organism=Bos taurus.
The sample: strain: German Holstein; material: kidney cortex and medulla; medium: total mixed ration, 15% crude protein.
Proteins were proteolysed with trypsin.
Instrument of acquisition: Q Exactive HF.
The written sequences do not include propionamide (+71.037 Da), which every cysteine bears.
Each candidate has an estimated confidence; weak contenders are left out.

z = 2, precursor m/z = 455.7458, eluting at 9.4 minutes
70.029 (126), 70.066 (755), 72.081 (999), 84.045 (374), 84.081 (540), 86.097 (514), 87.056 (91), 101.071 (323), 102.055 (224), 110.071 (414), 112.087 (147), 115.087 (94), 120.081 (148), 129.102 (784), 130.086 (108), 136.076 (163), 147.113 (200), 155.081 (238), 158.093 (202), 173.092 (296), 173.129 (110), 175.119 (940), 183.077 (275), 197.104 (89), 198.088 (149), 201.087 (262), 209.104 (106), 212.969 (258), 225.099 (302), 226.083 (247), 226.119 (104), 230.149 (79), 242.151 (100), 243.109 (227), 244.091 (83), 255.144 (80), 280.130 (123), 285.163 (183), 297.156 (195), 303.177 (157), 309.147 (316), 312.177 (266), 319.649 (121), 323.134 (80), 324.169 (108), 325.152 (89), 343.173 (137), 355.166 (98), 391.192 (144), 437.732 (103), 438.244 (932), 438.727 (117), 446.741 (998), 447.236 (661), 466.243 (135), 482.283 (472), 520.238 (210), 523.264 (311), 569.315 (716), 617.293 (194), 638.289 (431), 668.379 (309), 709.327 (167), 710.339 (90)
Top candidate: QNVSGLHR
Conf.: 0.99
Elemental formula: C37H63N15O12; Matched intensity: 48%; Cleavages seen: 5 of 7; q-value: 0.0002; Taxon: Bos taurus; Precursor neutral mass: 909.477 Da; Residues whose order the peaks leave open: Q1-N2, G5-L6
Peaks accounted for:
72.081: V immonium
84.045: Q-NH3 immonium
86.097: L/I immonium
87.056: N immonium
101.071: a1
110.071: H immonium
112.087: R-NH3 immonium
158.093: y1-NH3
175.119: y1
225.099: b2-H2O
226.083: b2-NH3
243.109: b2
285.163: y5 2+
312.177: y2
324.169: b3-H2O
325.152: b3-NH3
446.741: parent-H2O 2+
447.236: parent-NH3 2+
482.283: y4
569.315: y5
668.379: y6